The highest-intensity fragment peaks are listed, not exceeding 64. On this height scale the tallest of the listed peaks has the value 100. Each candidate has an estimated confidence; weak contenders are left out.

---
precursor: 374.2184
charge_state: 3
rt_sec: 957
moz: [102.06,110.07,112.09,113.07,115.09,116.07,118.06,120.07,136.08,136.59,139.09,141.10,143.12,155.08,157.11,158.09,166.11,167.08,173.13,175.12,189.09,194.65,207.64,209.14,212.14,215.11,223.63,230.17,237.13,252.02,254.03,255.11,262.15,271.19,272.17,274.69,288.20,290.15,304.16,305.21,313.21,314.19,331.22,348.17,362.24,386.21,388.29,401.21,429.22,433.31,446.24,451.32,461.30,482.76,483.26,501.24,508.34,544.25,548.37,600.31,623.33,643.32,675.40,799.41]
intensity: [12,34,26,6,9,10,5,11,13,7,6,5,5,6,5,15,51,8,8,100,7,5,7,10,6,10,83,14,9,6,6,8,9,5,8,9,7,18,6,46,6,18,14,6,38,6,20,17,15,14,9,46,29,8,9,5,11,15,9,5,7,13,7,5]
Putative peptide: (tmtpro)-GVVDDRR
Confidence: confident, 98%
Formula: C40[13C]7H82N14[15N]2O15
Precursor error: +1.1 ppm
Explained intensity: 54%
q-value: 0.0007
Neutral mass: 1119.633 Da
Order taken from the database: V3-D4
Annotation:
112.09  imm(R-NH3)
157.11  y1-H2O
158.09  y1-NH3
166.11  y2++
175.12  y1
215.11  y3-NH3++
223.63  y3++
305.21  tag ion
313.21  y2-H2O
314.19  y2-NH3
331.22  y2
362.24  b1
429.22  y3-NH3
433.31  a2
446.24  y3
461.30  b2
544.25  y4-NH3
643.32  y5-NH3
675.40  b4

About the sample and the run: Source species: Arabidopsis thaliana. Sample conditions: material: seedlings; medium: MS solid medium. The proteins underwent trypsin digestion. Acquisition details: instrument Q Exactive HF, fragmentation HCD.